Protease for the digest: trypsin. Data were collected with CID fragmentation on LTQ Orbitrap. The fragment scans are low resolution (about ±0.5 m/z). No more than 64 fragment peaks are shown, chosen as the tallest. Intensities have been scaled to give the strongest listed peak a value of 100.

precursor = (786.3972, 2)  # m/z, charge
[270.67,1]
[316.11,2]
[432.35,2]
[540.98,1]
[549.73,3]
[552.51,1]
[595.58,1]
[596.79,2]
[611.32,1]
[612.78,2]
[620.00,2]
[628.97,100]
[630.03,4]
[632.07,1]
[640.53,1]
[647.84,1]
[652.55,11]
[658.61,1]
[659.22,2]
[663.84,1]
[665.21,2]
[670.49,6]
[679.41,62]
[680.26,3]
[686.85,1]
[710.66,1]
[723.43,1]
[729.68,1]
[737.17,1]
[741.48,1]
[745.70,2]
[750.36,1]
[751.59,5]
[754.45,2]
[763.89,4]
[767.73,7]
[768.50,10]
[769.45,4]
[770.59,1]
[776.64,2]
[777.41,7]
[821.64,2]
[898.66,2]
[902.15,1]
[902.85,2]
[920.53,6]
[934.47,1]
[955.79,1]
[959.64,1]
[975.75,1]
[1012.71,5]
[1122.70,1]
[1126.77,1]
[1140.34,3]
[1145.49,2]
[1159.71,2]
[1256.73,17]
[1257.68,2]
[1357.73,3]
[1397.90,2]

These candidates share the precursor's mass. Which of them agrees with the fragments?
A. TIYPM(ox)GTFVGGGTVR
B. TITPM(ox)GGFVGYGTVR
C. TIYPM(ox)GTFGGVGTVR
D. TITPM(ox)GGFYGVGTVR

Best fit: B

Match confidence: confident, 99%
Annotation:
y4	432.35
y12++	628.97
y6	652.55
y13-H2O++	670.49
y13++	679.41
y7	751.59
parent-H2O++	777.41
b9	920.53
y10	1012.71
y12	1256.73
y12 isotope	1257.68
y13	1357.73